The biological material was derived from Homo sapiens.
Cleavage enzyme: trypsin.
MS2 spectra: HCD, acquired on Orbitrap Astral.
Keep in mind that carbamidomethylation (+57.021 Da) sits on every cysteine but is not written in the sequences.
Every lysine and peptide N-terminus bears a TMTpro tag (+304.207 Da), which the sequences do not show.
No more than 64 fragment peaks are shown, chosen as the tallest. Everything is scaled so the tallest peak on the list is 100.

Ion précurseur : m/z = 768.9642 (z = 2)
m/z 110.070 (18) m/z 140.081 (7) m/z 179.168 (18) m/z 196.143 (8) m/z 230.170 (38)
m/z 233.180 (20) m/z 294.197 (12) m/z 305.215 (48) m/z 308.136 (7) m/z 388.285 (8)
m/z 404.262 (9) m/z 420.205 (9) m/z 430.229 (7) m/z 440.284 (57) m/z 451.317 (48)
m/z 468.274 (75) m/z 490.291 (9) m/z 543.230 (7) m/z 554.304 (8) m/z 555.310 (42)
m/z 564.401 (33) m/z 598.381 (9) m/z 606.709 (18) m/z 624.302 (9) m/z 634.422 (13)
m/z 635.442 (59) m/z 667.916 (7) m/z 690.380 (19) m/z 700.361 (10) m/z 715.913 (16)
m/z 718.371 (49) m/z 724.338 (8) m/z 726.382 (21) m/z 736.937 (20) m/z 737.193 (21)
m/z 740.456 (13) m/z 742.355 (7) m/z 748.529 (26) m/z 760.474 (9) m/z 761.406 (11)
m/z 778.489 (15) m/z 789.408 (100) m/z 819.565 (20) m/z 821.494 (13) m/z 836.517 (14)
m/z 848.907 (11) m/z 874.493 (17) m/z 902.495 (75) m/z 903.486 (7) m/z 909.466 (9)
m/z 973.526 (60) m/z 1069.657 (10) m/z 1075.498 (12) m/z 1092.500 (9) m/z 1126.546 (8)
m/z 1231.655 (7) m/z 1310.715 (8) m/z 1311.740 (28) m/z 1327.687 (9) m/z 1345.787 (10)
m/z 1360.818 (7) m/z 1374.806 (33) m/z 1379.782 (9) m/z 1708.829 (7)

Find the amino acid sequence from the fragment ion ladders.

With m/z 768.9642 and charge 2+, the precursor has a neutral mass of 1535.914 Da.

Stepping through the y ions from the C-terminus, beginning from water plus a proton (19.018):
y1 451.317: +432.299 = K(+304.21)
y2 564.401: +113.084 = L/I
y3 635.442: +71.041 = A
y4 748.529: +113.087 = L/I
y5 819.565: +71.036 = A
y7 1069.657: +250.092 = a gap consistent with S + Y
From the last y ion up to MH+: 467.26 = Y with the terminal +304.21

b ions, from the N-terminus, starting at a proton (1.007):
b1 468.274: +467.267 = Y with the terminal +304.21
b2 555.310: +87.036 = S
b3 718.371: +163.061 = Y
b4 789.408: +71.037 = A
b5 902.495: +113.087 = L/I
b6 973.526: +71.031 = A
Last b -> MH+ - H2O (whole peptide): 545.38 = a gap consistent with K(+304.21) + L/I

The peptide YSYALALK is the match, with a theoretical mass of 1535.921 Da. Telling L from I takes more than these masses.

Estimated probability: 0.99
Peak identities:
intact tag 305.215
a1 440.284
y1 451.317
b1 468.274
b2 555.310
y2 564.401
y3 635.442
a3 690.380
b3-18 700.361
b3 718.371
y4 748.529
b4 789.408
y5 819.565
a5 874.493
b5 902.495
b6 973.526
y7 1069.657